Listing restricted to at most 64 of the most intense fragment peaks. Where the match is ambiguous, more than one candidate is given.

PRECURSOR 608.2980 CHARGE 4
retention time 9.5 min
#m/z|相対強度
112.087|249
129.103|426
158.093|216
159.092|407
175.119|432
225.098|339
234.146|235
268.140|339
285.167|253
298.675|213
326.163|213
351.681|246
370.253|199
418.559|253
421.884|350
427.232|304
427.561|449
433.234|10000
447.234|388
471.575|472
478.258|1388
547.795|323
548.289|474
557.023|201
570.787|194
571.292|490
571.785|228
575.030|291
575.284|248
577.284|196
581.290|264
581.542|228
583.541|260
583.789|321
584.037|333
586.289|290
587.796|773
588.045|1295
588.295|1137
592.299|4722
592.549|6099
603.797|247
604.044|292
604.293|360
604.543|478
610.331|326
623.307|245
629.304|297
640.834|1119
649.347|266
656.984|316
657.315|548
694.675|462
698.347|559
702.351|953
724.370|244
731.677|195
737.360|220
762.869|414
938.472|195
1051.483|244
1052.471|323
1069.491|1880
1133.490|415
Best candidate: QRLM(ox)ENTEDWRPRPGTGQSR (prob. 0.99)
Modified residues: oxidation on M4
Elemental formula: C99H160N36O34S
Calculated mass: 2429.1618 Da
Species: Homo sapiens
Precursor neutral mass: 2429.163 Da
Order not fixed by the main ion series: Q1-R2, L3-M4, N6-E8, W10-R11, P12-R13, P14-T16, G17-S19
Explained peaks: immonium R-17 at 112.09 | y1-17 at 158.09 | immonium W at 159.09 | y1 at 175.12 | b2-17 at 268.14 | b2 at 285.17 | y7^2+ at 351.68 | a3 at 370.25 | y11^3+ at 433.23 | y4 at 447.23 | y12^3+ at 471.58 | y9^2+ at 478.26 | y10-17^2+ at 547.80 | y15^3+ at 586.29 | p-64^4+ at 592.30 | p-64^4+ iso1 at 592.55 | p-18^4+ at 603.80 | p-17^4+ at 604.04 | p-17^4+ iso1 at 604.29 | p-17^4+ iso2 at 604.54 | b5-64 at 610.33 | y16^3+ at 629.30 | y11-17^2+ at 640.83 | y11^2+ at 649.35 | y12-17^2+ at 698.35 | y7 at 702.35 | b6-64 at 724.37 | y13-17^2+ at 762.87 | y9-17 at 938.47 | b9-64 at 1069.49 | b9 at 1133.49

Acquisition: Source species: Homo sapiens. Sample conditions: material: primary fibroblasts; treatment: untreated control; extract: nuclear protein fraction; method: LC-MS/MS Q Exactive, data-dependent, label-free. enzyme=trypsin. Fragmentation mode: HCD.